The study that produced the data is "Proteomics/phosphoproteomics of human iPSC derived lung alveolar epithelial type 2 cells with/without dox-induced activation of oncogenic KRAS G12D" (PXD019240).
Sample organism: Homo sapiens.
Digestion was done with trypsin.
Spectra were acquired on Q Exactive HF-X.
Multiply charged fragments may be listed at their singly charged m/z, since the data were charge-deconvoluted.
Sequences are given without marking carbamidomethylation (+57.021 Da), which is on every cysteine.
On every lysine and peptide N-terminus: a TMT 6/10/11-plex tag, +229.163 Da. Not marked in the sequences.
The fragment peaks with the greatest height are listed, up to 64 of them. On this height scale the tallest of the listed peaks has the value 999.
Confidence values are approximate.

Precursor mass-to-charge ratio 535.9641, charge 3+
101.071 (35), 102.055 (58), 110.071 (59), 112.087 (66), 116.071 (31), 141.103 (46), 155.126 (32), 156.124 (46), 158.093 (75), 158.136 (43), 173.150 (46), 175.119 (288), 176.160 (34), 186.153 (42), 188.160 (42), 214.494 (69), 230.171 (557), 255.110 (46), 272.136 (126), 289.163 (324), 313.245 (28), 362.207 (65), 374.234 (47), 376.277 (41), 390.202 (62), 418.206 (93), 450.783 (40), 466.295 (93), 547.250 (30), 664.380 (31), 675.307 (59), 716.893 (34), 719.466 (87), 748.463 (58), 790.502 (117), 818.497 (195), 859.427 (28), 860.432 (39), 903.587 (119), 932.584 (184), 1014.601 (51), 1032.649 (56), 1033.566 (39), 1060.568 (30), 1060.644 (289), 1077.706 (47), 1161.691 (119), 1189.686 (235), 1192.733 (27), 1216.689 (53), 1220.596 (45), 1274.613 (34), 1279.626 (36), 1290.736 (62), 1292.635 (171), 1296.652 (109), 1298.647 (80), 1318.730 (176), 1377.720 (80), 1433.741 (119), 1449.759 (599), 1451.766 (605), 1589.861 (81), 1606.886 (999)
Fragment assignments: y1 = 175.119, y2 = 289.163, y3 = 418.206, y4 = 547.250, y5 = 675.307, y7 = 859.427, y8 = 1216.689, b1 = 390.202, b2(2+) = 374.234, b3 = 818.497, b4(2+) = 466.295, y1-NH3 = 158.093, y2-NH3 = 272.136, a1 = 362.207, a2 = 719.466, a3 = 790.502, imm. Q = 101.071, imm. E = 102.055, imm. R-NH3 = 112.087, tag ion = 230.171
Best candidate: CKALQEENR (high)
Formula: C61[13C]8H118N18[15N]2O21S | Calculated monoisotopic mass: 1604.8710 Da | Matched intensity: 32% | Protein's organism: Homo sapiens | Precursor neutral mass: 1604.870 Da